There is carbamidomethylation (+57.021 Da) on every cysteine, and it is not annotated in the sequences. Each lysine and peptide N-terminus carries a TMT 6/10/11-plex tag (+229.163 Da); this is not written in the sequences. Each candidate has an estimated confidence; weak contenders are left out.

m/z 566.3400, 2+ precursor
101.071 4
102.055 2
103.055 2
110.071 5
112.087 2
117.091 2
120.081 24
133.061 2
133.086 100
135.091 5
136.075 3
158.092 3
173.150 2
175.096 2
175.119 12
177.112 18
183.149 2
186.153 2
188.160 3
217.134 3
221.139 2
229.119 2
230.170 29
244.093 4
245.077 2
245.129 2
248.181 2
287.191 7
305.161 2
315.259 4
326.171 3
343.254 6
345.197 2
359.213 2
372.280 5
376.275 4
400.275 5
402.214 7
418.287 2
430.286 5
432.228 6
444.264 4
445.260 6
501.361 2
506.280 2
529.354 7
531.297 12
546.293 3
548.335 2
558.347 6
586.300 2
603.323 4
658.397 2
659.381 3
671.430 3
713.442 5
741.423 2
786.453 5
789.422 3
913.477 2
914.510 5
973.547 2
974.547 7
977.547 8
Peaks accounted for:
y1+ 175.12
y5+ 603.32
y7+ 789.42
b1+ 343.25
b2+ 430.29
b3+ 529.35
b5+ 713.44
y1-NH3+ 158.09
y2-NH3+ 305.16
y3-NH3+ 402.21
y4-NH3++ 245.13
y5-NH3+ 586.30
a1+ 315.26
a3+ 501.36
immonium R-NH3 112.09
immonium F 120.08
whole tag 230.17
Peptide: ISVPSPFR
ID confidence: very strong
Mods: only the fixed ones
Chemical formula: C50[13C]4H87N12[15N]O13
Monoisotopic mass: 1130.6651 Da
Precursor error: +0.3 ppm
Share of listed intensity explained: 30%
Bond coverage: 5 of 7
Source protein: Fc gamma binding protein (FCGBP, A0A3Q2I7S8)
Protein's organism: Equus caballus
Cleavage: one end was not made by the enzyme

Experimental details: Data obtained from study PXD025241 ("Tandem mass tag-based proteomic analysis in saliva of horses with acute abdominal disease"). In terms of species, the sample is from Equus caballus. Protein cleavage by trypsin. Mass spectrometer used: Q Exactive Plus.